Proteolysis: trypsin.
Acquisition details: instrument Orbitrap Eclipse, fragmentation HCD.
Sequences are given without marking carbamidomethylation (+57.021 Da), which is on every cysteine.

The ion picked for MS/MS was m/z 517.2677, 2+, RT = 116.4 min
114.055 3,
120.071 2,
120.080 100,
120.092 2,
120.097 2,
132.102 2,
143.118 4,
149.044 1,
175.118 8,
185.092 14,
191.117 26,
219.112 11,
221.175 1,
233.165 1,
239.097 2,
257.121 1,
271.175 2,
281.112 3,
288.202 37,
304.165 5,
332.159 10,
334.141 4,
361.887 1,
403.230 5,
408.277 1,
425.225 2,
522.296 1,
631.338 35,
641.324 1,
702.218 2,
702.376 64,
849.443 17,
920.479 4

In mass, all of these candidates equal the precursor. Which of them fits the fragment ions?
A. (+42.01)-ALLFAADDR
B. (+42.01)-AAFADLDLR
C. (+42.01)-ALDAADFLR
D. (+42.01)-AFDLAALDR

Choice B, (+42.01)-AAFADLDLR. Per candidate, the matched b and y ions number 3 for A, 11 for B, 4 for C and 4 for D.

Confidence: 99%
Fragment ions: 114.055 = b1, 120.080 = Imm-F, 175.118 = y1, 185.092 = b2, 191.117 = internal AF-CO, 219.112 = internal AF, 271.175 = y2-NH3, 288.202 = y2, 304.165 = a3, 332.159 = b3, 334.141 = internal FAD, 403.230 = y3, 425.225 = y7^2+, 631.338 = y5, 702.376 = y6, 849.443 = y7, 920.479 = y8